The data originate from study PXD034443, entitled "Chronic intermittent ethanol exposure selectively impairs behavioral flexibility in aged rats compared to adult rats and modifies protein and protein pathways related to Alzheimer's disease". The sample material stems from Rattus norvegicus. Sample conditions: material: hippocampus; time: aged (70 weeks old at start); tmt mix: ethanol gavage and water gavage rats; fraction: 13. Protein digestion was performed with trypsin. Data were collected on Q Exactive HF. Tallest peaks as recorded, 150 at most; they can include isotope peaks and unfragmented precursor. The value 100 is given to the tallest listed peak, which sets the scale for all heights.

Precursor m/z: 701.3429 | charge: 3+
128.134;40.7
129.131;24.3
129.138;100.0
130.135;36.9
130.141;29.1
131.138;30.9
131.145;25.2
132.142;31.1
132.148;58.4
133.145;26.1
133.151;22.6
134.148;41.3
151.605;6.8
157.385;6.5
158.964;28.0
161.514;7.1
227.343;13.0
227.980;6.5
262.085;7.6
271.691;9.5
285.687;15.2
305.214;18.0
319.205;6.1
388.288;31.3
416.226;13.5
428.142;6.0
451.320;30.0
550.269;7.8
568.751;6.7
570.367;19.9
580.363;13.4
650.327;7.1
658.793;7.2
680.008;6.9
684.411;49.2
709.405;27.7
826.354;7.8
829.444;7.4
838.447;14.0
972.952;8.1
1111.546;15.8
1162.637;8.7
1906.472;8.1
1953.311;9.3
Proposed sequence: K(+304.21)HNM(+15.99)C(+57.02)GDTEEEK(+304.21) [probable, 95%]
Modified residues: a TMTpro tag on K1, oxidation on M4, carbamidomethylation on C5 and a TMTpro tag on K12
Elemental formula: C73[13C]14H142N20[15N]4O31S2
Calculated monoisotopic mass: 2101.0065 Da
Mass error: +0.2 ppm
Explained intensity: 79%
Bonds covered: 8 of 11
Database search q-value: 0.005
Protein's organism: Rattus norvegicus
Order not shown by the fragments: K1-H2, G6-T8
Fragment assignments: [(128.134, "tag reporter"), (129.131, "tag reporter"), (129.138, "tag reporter"), (130.135, "tag reporter"), (130.141, "tag reporter"), (131.138, "tag reporter"), (131.145, "tag reporter"), (132.142, "tag reporter"), (132.148, "tag reporter"), (133.145, "tag reporter"), (133.151, "tag reporter"), (134.148, "tag reporter"), (262.085, "int. NM(+15.99)"), (285.687, "b2++"), (305.214, "intact tag"), (416.226, "b4++"), (451.320, "y1"), (570.367, "b2"), (580.363, "y2"), (680.008, "precursor-CH4SO+++"), (684.411, "b3"), (709.405, "y3"), (826.354, "b11++"), (838.447, "y4"), (1111.546, "y7")]